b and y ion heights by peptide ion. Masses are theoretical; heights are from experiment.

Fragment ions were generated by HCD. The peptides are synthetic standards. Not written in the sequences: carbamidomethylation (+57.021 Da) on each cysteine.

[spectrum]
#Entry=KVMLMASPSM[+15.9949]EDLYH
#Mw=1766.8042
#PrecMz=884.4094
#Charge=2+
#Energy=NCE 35
Ion m/z,intensity,Ion
156.077,999,y1
228.171,76,b2
319.140,293,y2
359.211,112,b3
432.224,85,y3
472.295,113,b4
504.211,23,y8^2
547.251,75,y4
603.336,66,b5
674.373,91,b6
676.294,51,y5
761.405,120,b7
823.329,24,y6
910.361,35,y7
1007.414,156,y8
1094.446,96,y9
1165.483,99,y10
1336.595,21,b12

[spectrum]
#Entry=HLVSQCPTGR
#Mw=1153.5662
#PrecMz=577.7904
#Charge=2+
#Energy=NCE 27
Ion m/z,intensity,Ion
175.119,15,y1
232.140,8,y2
251.150,602,b2
350.219,127,b3
403.185,8,y7^2
430.241,57,y4
437.251,22,b4
509.261,23,y9^2
565.309,23,b5
590.271,70,y5
718.330,40,y6
725.340,35,b6
805.362,394,y7
904.431,999,y8
923.440,6,b8
1017.515,240,y9

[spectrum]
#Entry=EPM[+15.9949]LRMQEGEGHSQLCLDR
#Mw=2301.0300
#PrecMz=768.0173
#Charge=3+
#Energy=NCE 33
Ion m/z,intensity,Ion
175.119,434,y1
227.103,37,b2
290.146,38,y2
403.230,30,y3
514.751,270,y8^2
543.261,280,y9^2
563.261,263,y4
636.294,177,y11^2
676.345,317,y5
706.308,96,b12^2
749.824,83,b13^2
804.403,401,y6
891.435,999,y7
1028.494,72,y8
1064.466,38,b18^2
1085.516,143,y9
1217.529,110,b10
1271.580,33,y11
1274.550,102,b11

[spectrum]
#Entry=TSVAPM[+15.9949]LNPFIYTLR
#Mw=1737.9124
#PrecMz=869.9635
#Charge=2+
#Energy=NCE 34
Ion m/z,intensity,Ion
175.119,258,y1
189.087,193,b2
288.155,291,b3
288.203,46,y2
359.193,107,b4
389.251,87,y3
455.263,50,y7^2
552.314,217,y4
665.398,95,y5
690.871,276,y11^2
726.389,27,y12^2
812.466,43,y6
909.519,999,y7
1023.562,444,y8
1136.646,352,y9
1283.682,63,y10
1380.734,273,y11
1451.771,46,y12

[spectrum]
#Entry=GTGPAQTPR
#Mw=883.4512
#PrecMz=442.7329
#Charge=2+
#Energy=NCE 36
Ion m/z,intensity,Ion
159.076,51,b2
175.119,273,y1
272.172,325,y2
335.188,287,y6^2
363.698,24,y7^2
373.219,427,y3
501.278,819,y4
572.315,999,y5
669.368,323,y6
726.389,436,y7

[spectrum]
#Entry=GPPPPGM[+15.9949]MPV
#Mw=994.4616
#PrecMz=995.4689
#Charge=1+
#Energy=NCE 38
Ion m/z,intensity,Ion
155.081,999,b2
215.139,197,y2
252.134,564,b3
349.187,409,b4
503.261,55,b6
647.289,92,y6
744.342,359,y7
841.395,121,y8

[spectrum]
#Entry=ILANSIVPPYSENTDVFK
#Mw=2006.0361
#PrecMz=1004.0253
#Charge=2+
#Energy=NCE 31
Ion m/z,intensity,Ion
147.113,12,y1
227.175,110,b2
294.181,32,y2
298.213,51,b3
393.250,16,y3
412.255,43,b4
499.287,153,b5
508.277,14,y4
600.283,10,y10^2
609.324,23,y5
612.372,58,b6
648.809,112,y11^2
711.440,30,b7
723.367,48,y6
852.410,21,y7
939.442,48,y8
1102.505,48,y9
1199.558,81,y10
1296.611,999,y11
1395.679,157,y12
1508.763,16,y13
1595.795,10,y14

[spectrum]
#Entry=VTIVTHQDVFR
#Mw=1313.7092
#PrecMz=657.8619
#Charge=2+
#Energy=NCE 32
Ion m/z,intensity,Ion
175.119,99,y1
201.123,331,b2
314.207,188,b3
322.187,59,y2
401.204,288,y6^2
413.276,48,b4
421.256,222,y3
451.728,353,y7^2
501.262,282,y8^2
514.324,25,b5
536.283,139,y4
557.804,276,y9^2
608.328,250,y10^2
651.382,15,b6
664.341,367,y5
779.441,16,b7
801.400,568,y6
894.468,43,b8
902.448,999,y7
993.536,19,b9
1001.516,563,y8
1114.600,220,y9
1140.605,7,b10
1215.648,40,y10

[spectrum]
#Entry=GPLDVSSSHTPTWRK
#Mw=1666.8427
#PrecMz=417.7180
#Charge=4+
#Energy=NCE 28
Ion m/z,intensity,Ion
147.113,84,y1
155.081,321,b2
268.166,52,b3
303.214,16,y2
309.172,27,y7^3
338.182,27,y8^3
344.200,39,y5^2
367.193,26,y9^3
383.193,125,b4
394.724,31,y6^2
396.204,62,y10^3
429.226,29,y11^3
440.712,7,b9^2
463.254,93,y7^2
467.569,31,y12^3
482.261,54,b5
489.293,58,y3
491.235,5,b10^2
505.263,45,y13^3
506.770,103,y8^2
537.614,8,y14^3
550.286,306,y9^2
569.293,6,b6
590.341,29,y4
593.802,999,y10^2
643.336,371,y11^2
683.325,15,b13^2
687.394,306,y5
700.849,360,y12^2
757.392,9,y13^2
788.441,110,y6
925.500,20,y7
1012.532,7,y8

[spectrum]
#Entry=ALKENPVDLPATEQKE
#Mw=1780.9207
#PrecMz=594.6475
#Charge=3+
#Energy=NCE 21
Ion m/z,intensity,Ion
148.060,45,y1
185.128,51,b2
276.155,64,y2
313.223,6,b3
317.656,11,y5^2
327.184,261,b6^2
376.719,155,b7^2
401.701,968,y7^2
404.214,33,y3
434.232,660,b8^2
442.266,6,b4
458.243,125,y8^2
490.774,324,b9^2
515.756,18,y9^2
533.257,37,y4
539.301,57,b10^2
556.309,185,b5
574.819,41,b11^2
613.817,26,y11^2
625.343,24,b12^2
634.304,99,y5
653.362,30,b6
670.838,5,y12^2
689.864,15,b13^2
705.341,95,y6
752.430,43,b7
753.894,34,b14^2
799.407,34,y14^2
802.394,999,y7
817.941,17,b15^2
867.457,437,b8
915.478,52,y8
980.541,281,b9
1030.505,379,y9
1077.594,5,b10
1129.573,5,y10
1148.631,6,b11

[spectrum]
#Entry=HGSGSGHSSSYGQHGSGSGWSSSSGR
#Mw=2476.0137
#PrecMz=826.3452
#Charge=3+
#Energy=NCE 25
Ion m/z,intensity,Ion
195.088,541,b2
580.269,158,y6
615.250,551,b13^2
620.254,160,b7
624.771,603,y13^2
683.780,986,b14^2
712.290,424,b15^2
717.311,262,y15^2
755.806,542,b16^2
798.843,164,y16^2
823.369,152,y8
856.344,192,b19^2
885.875,158,y18^2
929.391,243,y19^2
967.423,316,y10
997.920,234,y20^2
1026.431,266,y21^2
1054.455,271,y11
1069.947,202,y22^2
1098.458,366,y23^2
1111.476,706,y12
1141.974,999,y24^2
1170.485,523,y25^2
1229.493,349,b13
1248.535,167,y13

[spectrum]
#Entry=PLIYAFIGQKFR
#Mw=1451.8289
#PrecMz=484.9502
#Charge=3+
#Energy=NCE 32
Ion m/z,intensity,Ion
175.119,143,y1
211.144,641,b2
225.645,11,y3^2
318.185,120,y5^2
322.187,121,y2
324.228,120,b3
374.727,167,y6^2
448.261,272,y7^2
450.282,122,y3
483.780,327,y8^2
487.292,58,b4
558.329,164,b5
565.311,653,y9^2
578.341,124,y4
621.853,522,y10^2
635.362,999,y5
678.395,205,y11^2
705.397,110,b6
748.446,338,y6
895.515,258,y7
966.552,270,y8
1129.615,137,y9

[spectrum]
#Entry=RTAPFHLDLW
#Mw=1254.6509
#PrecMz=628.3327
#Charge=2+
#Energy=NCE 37
Ion m/z,intensity,Ion
205.097,111,y1
258.156,13,b2
318.181,37,y2
329.193,65,b3
355.690,464,b6^2
412.232,83,b7^2
426.246,17,b4
469.746,999,b8^2
526.288,31,b9^2
573.314,796,b5
710.373,178,b6
823.457,18,b7
938.484,122,b8
1051.568,15,b9